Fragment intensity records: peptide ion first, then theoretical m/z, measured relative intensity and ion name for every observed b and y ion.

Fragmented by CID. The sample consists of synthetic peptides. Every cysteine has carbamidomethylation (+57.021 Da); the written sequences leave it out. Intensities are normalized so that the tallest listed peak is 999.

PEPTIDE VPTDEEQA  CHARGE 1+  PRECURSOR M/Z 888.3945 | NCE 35
298.18 20 b3
347.16 10 y3
413.20 130 b4
542.25 280 b5
591.23 20 y5
671.29 749 b6
692.27 30 y6
789.33 380 y7
799.35 999 b7

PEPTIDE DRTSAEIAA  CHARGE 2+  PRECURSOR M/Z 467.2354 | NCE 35
161.09 190 y2
272.14 20 b2
274.18 70 y3
373.18 80 b3
387.19 759 b7++
403.22 30 y4
422.71 899 b8++
531.25 50 b5
660.29 280 b6
662.34 20 y7
773.38 999 b7
844.42 110 b8

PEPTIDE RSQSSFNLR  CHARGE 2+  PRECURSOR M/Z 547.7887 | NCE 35
175.12 529 y1
244.14 90 b2
273.64 10 b5++
288.20 120 y2
347.17 20 b6++
372.20 200 b3
402.25 100 y3
404.19 40 b7++
426.22 70 y7++
459.23 210 b4
460.73 220 b8++
469.74 40 y8++
636.35 150 y5
693.33 470 b6
723.38 300 y6
807.37 999 b7
851.44 300 y7
920.46 859 b8
938.47 919 y8

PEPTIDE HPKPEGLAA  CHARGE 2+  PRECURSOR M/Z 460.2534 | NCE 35
161.09 130 y2
235.12 260 b2
295.16 20 b5++
323.67 30 b6++
331.20 20 y4
343.20 20 y7++
363.21 20 b3
380.21 300 b7++
391.72 529 y8++
415.73 999 b8++
557.29 60 y6
589.31 70 b5
646.33 60 b6
685.39 110 y7
759.41 210 b7
782.44 839 y8
830.45 10 b8